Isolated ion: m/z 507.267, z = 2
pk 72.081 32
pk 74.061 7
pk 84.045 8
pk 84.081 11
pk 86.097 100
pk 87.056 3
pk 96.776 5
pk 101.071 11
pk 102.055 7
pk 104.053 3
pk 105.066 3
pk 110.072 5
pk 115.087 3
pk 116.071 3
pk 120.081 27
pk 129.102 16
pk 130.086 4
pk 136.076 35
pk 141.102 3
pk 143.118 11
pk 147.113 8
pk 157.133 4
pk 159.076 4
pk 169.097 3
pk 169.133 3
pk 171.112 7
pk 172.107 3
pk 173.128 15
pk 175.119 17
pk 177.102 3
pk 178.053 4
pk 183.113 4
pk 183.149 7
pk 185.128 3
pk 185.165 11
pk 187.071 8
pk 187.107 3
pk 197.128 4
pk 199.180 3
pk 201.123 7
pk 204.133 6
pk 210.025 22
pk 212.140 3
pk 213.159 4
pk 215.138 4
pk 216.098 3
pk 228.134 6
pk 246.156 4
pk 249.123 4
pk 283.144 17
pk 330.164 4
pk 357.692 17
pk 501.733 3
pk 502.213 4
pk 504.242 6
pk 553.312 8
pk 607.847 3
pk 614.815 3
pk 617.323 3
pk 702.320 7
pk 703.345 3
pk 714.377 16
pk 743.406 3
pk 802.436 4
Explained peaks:
- immonium E-H2O, 84.045
- immonium L/I, 86.097
- a(1), 102.055
- a(2), 159.076
- y(1), 175.119
- b(2), 187.071
- y(2), 246.156
- y(6)^2+, 357.692
- y(4), 504.242
- y(5), 617.323
- y(6), 714.377
Putative peptide: EGLPLEEAR [99%]
Chemical formula: C43H72N12O16 | Explained intensity: 33% | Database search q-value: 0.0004

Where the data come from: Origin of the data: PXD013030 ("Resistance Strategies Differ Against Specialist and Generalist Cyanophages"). Sample details: organism: Synechococcus; treatment: cyanophage infection. Proteins were subjected to digestion with trypsin. The peptide ions were fragmented by HCD; the mass spectrometer was Q Exactive.